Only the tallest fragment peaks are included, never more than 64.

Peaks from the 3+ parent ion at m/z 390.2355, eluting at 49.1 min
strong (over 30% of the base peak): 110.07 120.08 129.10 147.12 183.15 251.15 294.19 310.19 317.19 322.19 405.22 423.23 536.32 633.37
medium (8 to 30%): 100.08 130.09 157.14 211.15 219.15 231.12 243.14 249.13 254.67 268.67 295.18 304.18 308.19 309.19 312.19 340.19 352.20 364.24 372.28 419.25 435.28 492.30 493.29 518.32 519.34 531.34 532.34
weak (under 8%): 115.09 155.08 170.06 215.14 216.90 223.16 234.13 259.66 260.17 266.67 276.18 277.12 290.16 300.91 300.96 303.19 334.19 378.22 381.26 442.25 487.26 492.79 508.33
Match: ALHLTPIEFK, 99%
Modified residues: none | Molecular formula: C56H89N13O14 | Monoisotopic mass: 1167.6652 Da | Explained intensity: 71% | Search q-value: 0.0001 | Neutral mass: 1167.685 Da | Order not shown by the fragments: A1-L2
Annotated peaks: b5 (536.32); y3-H2O (405.22); y2 (294.19); F immonium (120.08); b6 2+ (317.19); y1 (147.12); b3 (322.19); y3 (423.23); y1-H2O (129.10); b6 (633.37); internal-LH (251.15); H immonium (110.07); internal-PI-CO (183.15); y1-NH3 (130.09); b6-H2O 2+ (308.19); b5-H2O (518.32); internal-PIE (340.19); b4 (435.28); a2 (157.14); internal-PI (211.15); internal-HLT (352.20); internal-EF-CO (249.13); internal-LHL (364.24); b5 2+ (268.67); internal-IE (243.14); b3-H2O (304.18); y2-H2O (276.18); internal-LH-CO (223.16); internal-PIEF (487.26); a5 (508.33); internal-EF (277.12); y8 2+ (492.79); internal-LT (215.14); internal-HLT-H2O (334.19); b5-H2O 2+ (259.66)

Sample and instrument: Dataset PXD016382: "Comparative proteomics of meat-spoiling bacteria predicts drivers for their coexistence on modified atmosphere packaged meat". Recorded for this sample: material: bacterial cells; medium: meat simulation medium; time: exponential growth phase. Cleaved with trypsin. The mass spectrometer used was Q Exactive HF-X, with HCD as the fragmentation method.